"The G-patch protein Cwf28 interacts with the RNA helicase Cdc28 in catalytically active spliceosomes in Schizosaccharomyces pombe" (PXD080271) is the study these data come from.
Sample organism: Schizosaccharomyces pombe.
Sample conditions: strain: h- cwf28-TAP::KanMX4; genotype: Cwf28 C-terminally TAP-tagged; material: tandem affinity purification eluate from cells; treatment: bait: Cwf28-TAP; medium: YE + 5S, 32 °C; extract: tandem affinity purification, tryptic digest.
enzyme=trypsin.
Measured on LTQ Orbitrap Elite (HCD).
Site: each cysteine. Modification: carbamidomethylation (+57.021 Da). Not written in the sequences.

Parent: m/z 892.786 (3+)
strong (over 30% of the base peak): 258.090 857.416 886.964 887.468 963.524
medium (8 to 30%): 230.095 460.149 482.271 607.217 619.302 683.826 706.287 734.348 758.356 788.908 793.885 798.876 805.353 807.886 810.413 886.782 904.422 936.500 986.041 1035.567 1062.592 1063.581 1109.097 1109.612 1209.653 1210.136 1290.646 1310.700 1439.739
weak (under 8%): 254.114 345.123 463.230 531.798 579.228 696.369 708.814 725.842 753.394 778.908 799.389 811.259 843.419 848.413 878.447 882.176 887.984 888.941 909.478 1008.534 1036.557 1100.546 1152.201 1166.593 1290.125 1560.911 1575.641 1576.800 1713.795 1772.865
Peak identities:
696.369,y(6)
753.394,y(7)
963.524,y(9)
482.271,y(9)^2
1062.592,y(10)
531.798,y(10)^2
1209.653,y(11)
1310.700,y(12)
1439.739,y(13)
1576.800,y(14)
788.908,y(14)^2
886.964,y(16)^2
936.500,y(17)^2
986.041,y(18)^2
1035.567,y(19)^2
1109.097,y(20)^2
1210.136,y(22)^2
258.090,b(2)
345.123,b(3)
460.149,b(4)
607.217,b(5)
706.287,b(6)
805.353,b(7)
904.422,b(8)
1100.546,b(10)
619.302,b(11)^2
683.826,b(12)^2
734.348,b(13)^2
807.886,b(14)^2
857.416,b(15)^2
878.447,y(16)-NH3^2
798.876,b(14)-H2O^2
848.413,b(15)-H2O^2
230.095,a(2)
886.782,precursor-H2O^3
463.230,internal PVHE
887.468,y(16)^2 iso1
Proposed peptide: PCSDFVVVPVHETFVPIGLTSYGR (99%)
Elemental formula: C123H186N30O35S
Calculated monoisotopic mass: 2675.3418 Da
Bond coverage: 15 of 23
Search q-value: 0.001
Protein match: Elongator complex protein 1 (elp1, O59704)
Protein's organism: Schizosaccharomyces pombe
Residues the ladder does not order: P1-C2, P9-V10, P16-I17, L19-R24